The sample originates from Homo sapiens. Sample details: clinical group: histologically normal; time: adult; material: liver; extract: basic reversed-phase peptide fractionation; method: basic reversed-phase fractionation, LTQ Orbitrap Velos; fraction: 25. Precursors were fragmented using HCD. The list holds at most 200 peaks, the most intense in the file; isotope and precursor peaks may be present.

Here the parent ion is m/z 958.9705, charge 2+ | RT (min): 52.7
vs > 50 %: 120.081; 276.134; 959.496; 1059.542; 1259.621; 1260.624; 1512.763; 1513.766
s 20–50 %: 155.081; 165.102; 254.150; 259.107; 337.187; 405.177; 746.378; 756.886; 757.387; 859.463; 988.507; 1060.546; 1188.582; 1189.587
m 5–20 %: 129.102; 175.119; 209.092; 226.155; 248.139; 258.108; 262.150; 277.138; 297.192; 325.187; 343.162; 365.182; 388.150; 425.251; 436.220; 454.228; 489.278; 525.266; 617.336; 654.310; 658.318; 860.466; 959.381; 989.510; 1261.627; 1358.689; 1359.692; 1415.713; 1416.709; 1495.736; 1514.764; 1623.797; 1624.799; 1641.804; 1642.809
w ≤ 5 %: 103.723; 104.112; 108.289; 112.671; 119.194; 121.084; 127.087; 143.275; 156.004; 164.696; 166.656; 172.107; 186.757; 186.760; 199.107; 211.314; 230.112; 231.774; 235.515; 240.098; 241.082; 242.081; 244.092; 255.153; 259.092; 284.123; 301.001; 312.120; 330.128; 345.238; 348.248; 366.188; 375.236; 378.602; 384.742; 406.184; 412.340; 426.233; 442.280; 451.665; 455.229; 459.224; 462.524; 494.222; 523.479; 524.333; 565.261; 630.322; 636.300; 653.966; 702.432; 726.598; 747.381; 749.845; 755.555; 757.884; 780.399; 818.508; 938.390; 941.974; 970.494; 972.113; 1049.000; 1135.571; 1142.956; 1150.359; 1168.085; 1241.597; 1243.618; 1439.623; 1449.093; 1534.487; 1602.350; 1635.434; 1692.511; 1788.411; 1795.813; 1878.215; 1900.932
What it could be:
1. FQEPGVAEAELEQNLSR (very strong)
Chemical formula: C82H129N23O30
Theoretical neutral mass: 1915.9276 Da
Source protein: Bifunctional epoxide hydrolase 2 (EPHX2, P34913)
Protein positions: 387-403
Protein's organism: Homo sapiens
Marked peaks: 120.08: imm F; 121.08: imm F M+1; 127.09: PG-28 internal; 155.08: PG internal; 175.12: y1; 230.11: QE-28 internal; 240.10: QE-18 internal; 248.14: a2; 254.15: PGV internal; 255.15: PGV internal M+1; 258.11: QE internal; 259.11: b2-17; 262.15: y2; 276.13: b2; 277.14: b2 M+1; 284.12: EPG internal; 312.12: EAE-18 internal; 325.19: PGVA internal; 330.13: EAE internal; 375.24: y3; 388.15: b3-17; 405.18: b3; 406.18: b3 M+1; 454.23: PGVAE internal; 455.23: PGVAE internal M+1; 489.28: y4; 525.27: PGVAEA internal; 617.34: y5; 630.32: a6; 658.32: b6; 746.38: y6; 747.38: y6 M+1; 756.89: y14^2; 757.39: y14^2 M+1; 757.88: y14^2 M+2; 859.46: y7; 860.47: y7 M+1; 970.49: y8-18; 988.51: y8; 989.51: y8 M+1; 1059.54: y9; 1060.55: y9 M+1; 1188.58: y10; 1189.59: y10 M+1; 1259.62: y11; 1260.62: y11 M+1; 1261.63: y11 M+2; 1358.69: y12; 1359.69: y12 M+1; 1415.71: y13; 1416.71: y13 M+1; 1495.74: y14-17; 1512.76: y14; 1513.77: y14 M+1; 1514.76: y14 M+2; 1623.80: y15-18; 1624.80: y15-18 M+1; 1641.80: y15; 1642.81: y15 M+1